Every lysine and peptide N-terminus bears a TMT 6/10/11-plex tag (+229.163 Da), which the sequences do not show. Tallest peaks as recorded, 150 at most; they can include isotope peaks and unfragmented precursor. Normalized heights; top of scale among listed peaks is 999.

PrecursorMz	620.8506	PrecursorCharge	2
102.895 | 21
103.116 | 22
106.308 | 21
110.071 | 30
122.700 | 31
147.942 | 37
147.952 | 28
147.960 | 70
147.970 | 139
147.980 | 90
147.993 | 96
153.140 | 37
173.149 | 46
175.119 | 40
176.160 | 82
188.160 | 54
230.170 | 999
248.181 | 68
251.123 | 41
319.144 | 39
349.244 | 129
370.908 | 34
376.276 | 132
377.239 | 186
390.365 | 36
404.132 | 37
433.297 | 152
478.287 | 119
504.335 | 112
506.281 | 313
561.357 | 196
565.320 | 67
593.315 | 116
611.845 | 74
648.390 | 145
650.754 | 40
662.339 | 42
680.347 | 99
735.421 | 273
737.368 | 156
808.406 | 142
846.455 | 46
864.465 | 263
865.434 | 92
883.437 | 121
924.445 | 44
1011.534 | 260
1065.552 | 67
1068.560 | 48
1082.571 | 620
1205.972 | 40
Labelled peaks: 230.170 -> whole tag, 506.281 -> b2, 735.421 -> y6, 864.465 -> y7, 561.357 -> y4, 377.239 -> b1, 737.368 -> b5, 433.297 -> y2, 648.390 -> y5, 808.406 -> b6, 376.276 -> y1, 349.244 -> a1, 478.287 -> a2, 593.315 -> b3, 504.335 -> y3, 680.347 -> b4, 865.434 -> b7, 611.845 -> precursor-18^2+, 565.320 -> a3, 846.455 -> y7-18, 662.339 -> b4-18
Shortlist:
1. FESSGAGK 99%
Modifications: only the fixed ones | Precursor error: +0.1 ppm | Matched intensity: 62% | Cleavages seen: 7 of 7 | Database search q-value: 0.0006 | Source protein: Keratin, type I cytoskeletal 9 (KRT9, P35527) | Precursor neutral mass: 1239.687 Da | Cleavage: one end was not made by the enzyme

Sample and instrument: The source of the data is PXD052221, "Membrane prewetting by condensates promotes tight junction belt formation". Organism of origin: Canis lupus familiaris. Experimental condition: strain: MDCK-II. The peptides result from digestion with trypsin. Measurements were performed with Orbitrap Fusion Lumos as the instrument.